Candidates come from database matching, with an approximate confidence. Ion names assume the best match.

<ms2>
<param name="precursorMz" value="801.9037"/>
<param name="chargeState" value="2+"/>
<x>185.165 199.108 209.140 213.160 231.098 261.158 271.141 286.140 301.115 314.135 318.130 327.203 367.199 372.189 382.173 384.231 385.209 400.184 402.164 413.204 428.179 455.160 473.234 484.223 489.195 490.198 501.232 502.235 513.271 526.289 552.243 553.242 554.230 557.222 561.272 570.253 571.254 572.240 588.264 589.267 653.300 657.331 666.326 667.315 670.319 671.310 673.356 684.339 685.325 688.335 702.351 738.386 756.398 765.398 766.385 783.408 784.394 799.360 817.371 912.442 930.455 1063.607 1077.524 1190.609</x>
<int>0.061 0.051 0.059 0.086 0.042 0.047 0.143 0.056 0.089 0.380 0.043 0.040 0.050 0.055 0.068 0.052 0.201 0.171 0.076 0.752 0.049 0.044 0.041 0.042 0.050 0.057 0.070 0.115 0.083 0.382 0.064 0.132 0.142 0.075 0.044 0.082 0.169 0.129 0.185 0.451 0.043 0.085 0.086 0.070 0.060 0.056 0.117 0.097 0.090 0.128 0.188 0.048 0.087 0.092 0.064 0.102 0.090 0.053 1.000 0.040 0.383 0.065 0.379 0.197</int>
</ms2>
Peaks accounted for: y(2) +NK at 261.158; y(7) at 817.371; y(8) +L at 930.455; y(9) +F at 1077.524; y(10) +L at 1190.609; b(2) +(fo)-LG at 199.108; b(3) +D at 314.135; b(4) +V at 413.204; b(5) +L at 526.289; b(6) +F at 673.356; y(3)-H2O at 372.189; y(4)-H2O at 501.232; y(7)-H2O at 799.360; y(7)-H2O 2+ at 400.184; y(8)-H2O at 912.442; a(3) at 286.140; a(4) at 385.209; internal VL-CO at 185.165; internal VL at 213.160; internal PSNE at 428.179; internal PSNEE at 557.222
Possible identities: {"(fo)-LGDVLFLPSNEENK": "90%"}
Mods: formylation on the N-terminus; Chemical formula: C71H111N17O25; Precursor mass error: -0.5 ppm; Cleavages seen: 7 of 13; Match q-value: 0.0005; From protein: Urea amidolyase (DUR1,2, P32528); Location: 1225-1238; Measured neutral mass: 1601.793 Da; Order not fixed by the main ion series: L1-G2, P8-E12, N13-K14

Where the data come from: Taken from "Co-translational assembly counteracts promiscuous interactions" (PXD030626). The sample was obtained from Saccharomyces cerevisiae. The sample: material: affinity pull-down eluate. Cleavage enzyme: trypsin. Measured on Orbitrap Fusion Lumos. Charge deconvolution was applied to those fragments whose charge was readable.